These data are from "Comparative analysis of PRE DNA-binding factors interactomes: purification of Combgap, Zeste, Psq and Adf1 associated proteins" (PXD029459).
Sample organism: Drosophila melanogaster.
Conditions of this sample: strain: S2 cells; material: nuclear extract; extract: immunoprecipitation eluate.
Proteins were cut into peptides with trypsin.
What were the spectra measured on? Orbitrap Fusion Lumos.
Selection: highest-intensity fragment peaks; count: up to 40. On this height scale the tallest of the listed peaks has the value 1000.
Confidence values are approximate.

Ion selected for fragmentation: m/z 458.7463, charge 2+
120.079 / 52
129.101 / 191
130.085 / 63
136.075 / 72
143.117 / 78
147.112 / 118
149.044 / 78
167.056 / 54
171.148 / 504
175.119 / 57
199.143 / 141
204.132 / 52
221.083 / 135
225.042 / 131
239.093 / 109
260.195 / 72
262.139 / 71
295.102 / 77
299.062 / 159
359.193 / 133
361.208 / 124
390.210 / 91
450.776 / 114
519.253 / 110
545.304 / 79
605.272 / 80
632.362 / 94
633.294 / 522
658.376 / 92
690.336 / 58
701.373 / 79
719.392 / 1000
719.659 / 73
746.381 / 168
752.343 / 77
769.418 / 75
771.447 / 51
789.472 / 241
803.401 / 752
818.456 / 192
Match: LGLNESQR
Posterior probability: 99%
Molecular formula: C37H65N13O14
Calculated mass: 915.4774 Da
Precursor mass error: +0.7 ppm
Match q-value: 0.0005
Observed mass: 915.478 Da
Assignments:
- 143.12: a(2)
- 175.12: y(1)
- 390.21: y(3)
- 519.25: y(4)
- 633.29: y(5)
- 746.38: y(6)
- 803.40: y(7)